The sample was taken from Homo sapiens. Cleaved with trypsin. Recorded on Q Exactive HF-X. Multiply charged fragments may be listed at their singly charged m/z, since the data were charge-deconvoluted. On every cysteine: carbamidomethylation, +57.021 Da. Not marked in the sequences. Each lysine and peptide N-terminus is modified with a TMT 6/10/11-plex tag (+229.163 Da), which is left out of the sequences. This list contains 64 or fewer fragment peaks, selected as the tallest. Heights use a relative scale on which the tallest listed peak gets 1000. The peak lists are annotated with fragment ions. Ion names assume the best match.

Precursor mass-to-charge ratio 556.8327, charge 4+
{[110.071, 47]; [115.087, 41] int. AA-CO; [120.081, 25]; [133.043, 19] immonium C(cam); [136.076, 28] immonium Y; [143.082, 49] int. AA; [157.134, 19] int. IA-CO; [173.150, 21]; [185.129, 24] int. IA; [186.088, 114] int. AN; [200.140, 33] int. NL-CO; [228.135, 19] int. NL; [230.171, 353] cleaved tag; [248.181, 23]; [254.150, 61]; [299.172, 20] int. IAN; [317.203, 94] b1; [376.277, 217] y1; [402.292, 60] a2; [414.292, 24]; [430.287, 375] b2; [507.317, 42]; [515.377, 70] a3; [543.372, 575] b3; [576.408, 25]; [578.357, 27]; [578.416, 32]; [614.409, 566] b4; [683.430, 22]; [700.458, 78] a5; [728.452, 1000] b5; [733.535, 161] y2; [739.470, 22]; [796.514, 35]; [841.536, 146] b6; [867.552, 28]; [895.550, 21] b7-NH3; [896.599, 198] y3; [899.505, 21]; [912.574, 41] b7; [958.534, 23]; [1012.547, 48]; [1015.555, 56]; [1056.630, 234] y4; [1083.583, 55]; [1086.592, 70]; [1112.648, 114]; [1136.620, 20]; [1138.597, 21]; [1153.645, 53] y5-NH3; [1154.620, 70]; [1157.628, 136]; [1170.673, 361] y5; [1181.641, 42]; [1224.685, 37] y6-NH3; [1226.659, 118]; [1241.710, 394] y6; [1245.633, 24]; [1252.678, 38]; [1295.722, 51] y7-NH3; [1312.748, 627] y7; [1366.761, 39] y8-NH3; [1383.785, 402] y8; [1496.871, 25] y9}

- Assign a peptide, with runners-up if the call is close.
  SLIANLAAANCYKK [0.99]

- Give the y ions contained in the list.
  y1, y2, y3, y4, y5, y6, y7, y8 and y9.

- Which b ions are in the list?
  b1, b2, b3, b4, b5, b6 and b7.

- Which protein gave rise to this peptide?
  Adenosine kinase (ADK, P55263), residues 150 to 163.